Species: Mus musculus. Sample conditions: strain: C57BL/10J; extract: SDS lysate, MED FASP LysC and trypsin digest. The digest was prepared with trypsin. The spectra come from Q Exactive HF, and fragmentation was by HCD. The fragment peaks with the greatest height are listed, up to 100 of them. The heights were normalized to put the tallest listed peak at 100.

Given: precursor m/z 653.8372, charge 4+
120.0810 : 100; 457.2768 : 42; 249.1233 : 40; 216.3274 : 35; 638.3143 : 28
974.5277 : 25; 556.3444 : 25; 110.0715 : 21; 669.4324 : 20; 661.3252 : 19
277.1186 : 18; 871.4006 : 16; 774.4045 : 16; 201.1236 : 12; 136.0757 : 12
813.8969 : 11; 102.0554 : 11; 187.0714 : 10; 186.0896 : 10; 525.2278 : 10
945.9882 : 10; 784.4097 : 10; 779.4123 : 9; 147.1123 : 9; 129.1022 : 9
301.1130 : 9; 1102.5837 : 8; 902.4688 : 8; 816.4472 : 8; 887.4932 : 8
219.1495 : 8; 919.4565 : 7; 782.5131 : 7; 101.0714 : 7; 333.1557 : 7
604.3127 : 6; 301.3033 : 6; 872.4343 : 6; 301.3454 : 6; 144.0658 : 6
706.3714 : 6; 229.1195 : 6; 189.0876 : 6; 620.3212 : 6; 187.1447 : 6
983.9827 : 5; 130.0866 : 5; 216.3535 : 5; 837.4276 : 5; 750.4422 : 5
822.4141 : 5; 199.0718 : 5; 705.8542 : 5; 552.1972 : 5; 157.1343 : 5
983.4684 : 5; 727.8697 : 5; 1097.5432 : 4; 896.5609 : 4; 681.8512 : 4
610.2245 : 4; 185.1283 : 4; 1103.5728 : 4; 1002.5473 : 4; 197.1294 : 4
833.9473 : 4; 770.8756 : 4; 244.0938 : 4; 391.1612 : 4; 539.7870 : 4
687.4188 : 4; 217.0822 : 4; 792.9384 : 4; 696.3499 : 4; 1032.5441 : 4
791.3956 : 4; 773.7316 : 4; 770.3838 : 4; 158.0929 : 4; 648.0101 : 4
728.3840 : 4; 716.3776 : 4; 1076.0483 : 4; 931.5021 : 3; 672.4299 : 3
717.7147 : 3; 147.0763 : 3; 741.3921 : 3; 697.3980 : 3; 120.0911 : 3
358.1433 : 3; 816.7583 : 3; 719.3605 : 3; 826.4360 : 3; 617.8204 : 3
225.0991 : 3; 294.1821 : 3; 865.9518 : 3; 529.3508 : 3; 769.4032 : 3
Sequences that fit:
* FENAFLSHVISQHQSLLGNIRSD, 99%
Elemental formula: C115H178N34O36
Monoisotopic mass: 2611.3143 Da
Share of listed intensity explained: 41%
Neutral mass: 2611.320 Da
Cleavage: one end was not made by the enzyme
Residues the ladder does not order: S11-Q12, N19-D23
Interpreted peaks: 101.0714 [imm Q]; 102.0554 [imm E]; 110.0715 [imm H]; 120.0810 [imm F]; 249.1233 [a_2]; 277.1186 [b_2]; 333.1557 [int(NAF)]; 391.1612 [b_3]; 604.3127 [y_5]; 620.3212 [y_11^2+]; 661.3252 [y_6]; 717.7147 [y_19^3+]; 719.3605 [y_13-NH3^2+]; 727.8697 [y_13^2+]; 741.3921 [y_20^3+]; 774.4045 [y_7]; 779.4123 [y_21^3+]; 784.4097 [y_14^2+]; 822.4141 [y_22^3+]; 833.9473 [y_15^2+]; 887.4932 [y_8]; 902.4688 [y_16^2+]; 945.9882 [y_17^2+]; 974.5277 [y_9]; 1002.5473 [y_18^2+]; 1076.0483 [y_19^2+]; 1102.5837 [y_10]